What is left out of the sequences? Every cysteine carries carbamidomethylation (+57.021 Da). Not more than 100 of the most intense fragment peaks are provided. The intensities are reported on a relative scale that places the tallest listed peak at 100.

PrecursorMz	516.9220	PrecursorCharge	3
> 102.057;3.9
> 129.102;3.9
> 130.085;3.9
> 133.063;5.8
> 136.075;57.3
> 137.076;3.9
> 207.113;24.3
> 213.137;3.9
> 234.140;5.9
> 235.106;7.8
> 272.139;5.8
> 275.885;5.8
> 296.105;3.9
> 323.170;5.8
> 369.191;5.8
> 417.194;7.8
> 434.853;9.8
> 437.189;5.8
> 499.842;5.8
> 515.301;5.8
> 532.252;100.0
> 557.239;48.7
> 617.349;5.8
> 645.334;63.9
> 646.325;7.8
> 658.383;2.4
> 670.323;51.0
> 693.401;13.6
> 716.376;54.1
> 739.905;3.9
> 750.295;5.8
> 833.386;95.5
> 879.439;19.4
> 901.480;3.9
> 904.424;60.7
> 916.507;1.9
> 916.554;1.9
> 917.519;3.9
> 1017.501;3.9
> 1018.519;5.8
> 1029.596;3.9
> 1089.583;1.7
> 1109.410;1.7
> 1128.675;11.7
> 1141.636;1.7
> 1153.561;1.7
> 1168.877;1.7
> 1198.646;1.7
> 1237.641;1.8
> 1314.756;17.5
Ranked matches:
* RDPYLAYICYSK [0.99]
Bond coverage: 8 of 11
Measured neutral mass: 1547.744 Da
Fragment assignments:
mz,ion
129.102,y1-18
130.085,y1-17
136.075,imm. Y
207.113,internal AY-28
234.140,y2
235.106,internal AY
272.139,b2
323.170,b5(2+)
369.191,b3
417.194,y6(2+)
437.189,internal YIC
532.252,b4
557.239,y4
645.334,b5
670.323,y5
716.376,b6
833.386,y6
879.439,b7
904.424,y7
1017.501,y8

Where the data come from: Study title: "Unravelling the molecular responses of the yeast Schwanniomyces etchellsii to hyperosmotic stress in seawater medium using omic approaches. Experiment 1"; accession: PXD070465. Conditions of this sample: organism: Schwanniomyces etchellsii; strain: CECT 11406; material: yeast cells. Proteins were digested with trypsin. The instrument in this experiment was TripleTOF 6600+.